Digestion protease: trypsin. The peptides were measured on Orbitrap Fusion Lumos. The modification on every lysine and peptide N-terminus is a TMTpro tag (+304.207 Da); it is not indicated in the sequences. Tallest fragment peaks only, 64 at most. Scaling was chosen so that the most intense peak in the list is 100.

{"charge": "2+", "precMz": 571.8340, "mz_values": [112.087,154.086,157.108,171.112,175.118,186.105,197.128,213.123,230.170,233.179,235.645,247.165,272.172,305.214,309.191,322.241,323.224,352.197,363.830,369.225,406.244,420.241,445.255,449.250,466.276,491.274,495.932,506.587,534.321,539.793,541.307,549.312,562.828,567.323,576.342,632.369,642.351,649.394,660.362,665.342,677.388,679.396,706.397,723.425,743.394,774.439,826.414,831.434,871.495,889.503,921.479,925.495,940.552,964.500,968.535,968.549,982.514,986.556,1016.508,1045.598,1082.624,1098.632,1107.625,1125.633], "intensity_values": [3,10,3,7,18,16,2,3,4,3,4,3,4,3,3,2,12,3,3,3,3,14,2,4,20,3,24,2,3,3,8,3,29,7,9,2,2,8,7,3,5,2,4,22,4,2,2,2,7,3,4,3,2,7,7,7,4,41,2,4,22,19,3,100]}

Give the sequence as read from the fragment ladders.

Precursor m/z 571.8340, charge 2+, neutral mass 1141.653 Da.

y series from the C-terminal end, starting value H2O + H+ (19.018):
y1 175.118: +156.100 = R
y2 272.172: +97.054 = P
y3 369.225: +97.053 = P
y4 466.276: +97.051 = P
y5 567.323: +101.047 = T
y6 723.425: +156.102 = R
End of the y ladder to MH+: 419.24 = D with the terminal +304.21

Stepping through the b ions from the N-terminus, beginning from a proton (1.007):
b1 420.241: +419.234 = D with the terminal +304.21
b2 576.342: +156.101 = R
b3 677.388: +101.046 = T
b4 774.439: +97.051 = P
b5 871.495: +97.056 = P
b6 968.549: +97.054 = P
From the end of the b ladder to the whole peptide (MH+, less water): 156.10 = R

DRTPPPR matches; calculated mass 1141.653 Da.

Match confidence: very high, 99%
Matched peaks: [(112.087, "immonium R-NH3"), (157.108, "y1-H2O"), (175.118, "y1"), (272.172, "y2"), (305.214, "whole tag"), (352.197, "y3-NH3"), (369.225, "y3"), (420.241, "b1"), (449.250, "y4-NH3"), (466.276, "y4"), (549.312, "y5-H2O"), (562.828, "p-H2O++"), (567.323, "y5"), (576.342, "b2"), (649.394, "a3"), (660.362, "b3-NH3"), (677.388, "b3"), (706.397, "y6-NH3"), (723.425, "y6"), (774.439, "b4"), (871.495, "b5"), (940.552, "a6"), (968.549, "b6")]